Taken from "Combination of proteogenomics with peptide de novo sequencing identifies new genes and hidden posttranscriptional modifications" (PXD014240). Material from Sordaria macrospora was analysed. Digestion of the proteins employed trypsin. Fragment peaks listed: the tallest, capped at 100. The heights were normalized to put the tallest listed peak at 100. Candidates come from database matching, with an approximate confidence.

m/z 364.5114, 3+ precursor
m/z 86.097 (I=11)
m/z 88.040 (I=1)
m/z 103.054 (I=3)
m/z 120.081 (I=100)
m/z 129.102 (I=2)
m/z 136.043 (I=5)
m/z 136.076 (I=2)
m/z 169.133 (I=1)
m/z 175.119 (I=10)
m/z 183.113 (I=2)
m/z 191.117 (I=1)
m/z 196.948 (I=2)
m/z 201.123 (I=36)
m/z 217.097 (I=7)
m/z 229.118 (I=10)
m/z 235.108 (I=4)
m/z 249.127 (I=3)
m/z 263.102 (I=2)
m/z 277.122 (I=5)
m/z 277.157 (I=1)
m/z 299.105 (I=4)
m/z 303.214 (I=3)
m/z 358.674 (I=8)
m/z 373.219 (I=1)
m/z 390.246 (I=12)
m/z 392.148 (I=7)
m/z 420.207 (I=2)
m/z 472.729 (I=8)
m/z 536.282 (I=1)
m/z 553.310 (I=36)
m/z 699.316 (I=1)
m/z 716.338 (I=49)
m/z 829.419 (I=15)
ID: FDLM[Dioxidation]YSKR
How sure: 90%
Could also be: none
Mods: dioxidation on M4 | Theoretical neutral mass: 1090.5117 Da | Matched intensity: 92% | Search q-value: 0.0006 | Neutral mass: 1090.512 Da
Fragment assignments: Imm-L/I = 86.097; Imm-D = 88.040; Imm-F = 120.081; Imm-Y = 136.076; y1 = 175.119; DL-CO internal = 201.123; DL internal = 229.118; a2 = 235.108; LM[Dioxidation]-CO internal = 249.127; b2 = 263.102; LM[Dioxidation] internal = 277.122; y4++ = 277.157; y2 = 303.214; y5++ = 358.674; y3-NH3 = 373.219; y3 = 390.246; DLM[Dioxidation] internal = 392.148; y7++ = 472.729; y4-NH3 = 536.282; y4 = 553.310; y5-NH3 = 699.316; y5 = 716.338; y6 = 829.419